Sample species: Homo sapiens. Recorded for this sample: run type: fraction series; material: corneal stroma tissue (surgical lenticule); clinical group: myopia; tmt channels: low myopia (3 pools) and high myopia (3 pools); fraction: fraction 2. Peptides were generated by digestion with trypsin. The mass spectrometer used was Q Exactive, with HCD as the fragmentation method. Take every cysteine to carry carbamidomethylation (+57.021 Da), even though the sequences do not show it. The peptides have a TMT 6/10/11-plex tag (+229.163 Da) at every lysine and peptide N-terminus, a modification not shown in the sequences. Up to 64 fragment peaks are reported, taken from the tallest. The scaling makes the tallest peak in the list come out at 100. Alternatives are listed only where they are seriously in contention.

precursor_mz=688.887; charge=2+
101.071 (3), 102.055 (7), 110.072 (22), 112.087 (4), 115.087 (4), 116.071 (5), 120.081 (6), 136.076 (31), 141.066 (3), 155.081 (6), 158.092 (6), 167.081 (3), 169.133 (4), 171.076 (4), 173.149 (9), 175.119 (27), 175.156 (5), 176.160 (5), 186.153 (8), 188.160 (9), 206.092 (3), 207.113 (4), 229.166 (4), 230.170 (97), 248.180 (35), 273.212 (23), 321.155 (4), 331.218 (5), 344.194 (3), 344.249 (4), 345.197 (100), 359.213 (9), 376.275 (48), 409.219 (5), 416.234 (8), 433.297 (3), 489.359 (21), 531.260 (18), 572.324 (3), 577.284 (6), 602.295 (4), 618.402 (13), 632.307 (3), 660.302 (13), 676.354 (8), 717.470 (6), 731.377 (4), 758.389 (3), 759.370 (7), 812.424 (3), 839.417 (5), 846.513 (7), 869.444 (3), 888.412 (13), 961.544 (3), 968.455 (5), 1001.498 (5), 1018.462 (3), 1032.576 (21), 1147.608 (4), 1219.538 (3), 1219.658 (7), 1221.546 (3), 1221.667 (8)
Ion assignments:
- y1 +K, 376.275
- y2 +L, 489.359
- y3 +E, 618.402
- y4 +V, 717.470
- y5 +E, 846.513
- y6 +D, 961.544
- y7 +A, 1032.576
- b1 +N(deam), 345.197
- b2 +A, 416.234
- b3 +D, 531.260
- b4 +E, 660.302
- b5 +V, 759.370
- b6 +E, 888.412
- b7 +L, 1001.498
- a4, 632.307
- a5, 731.377
- E immonium, 102.055
- tag ion, 230.170
Candidate: N(deam)ADEVELK, very high, 99%
PTMs: deamidation on N1; Molecular formula: C54[13C]8H103N11[15N]2O21; Calculated monoisotopic mass: 1375.7601 Da; Explained intensity: 54%; Bonds covered: 7 of 7; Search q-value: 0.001; Source protein: Collagen alpha-1(XII) chain (COL12A1, Q99715); Taxon: Homo sapiens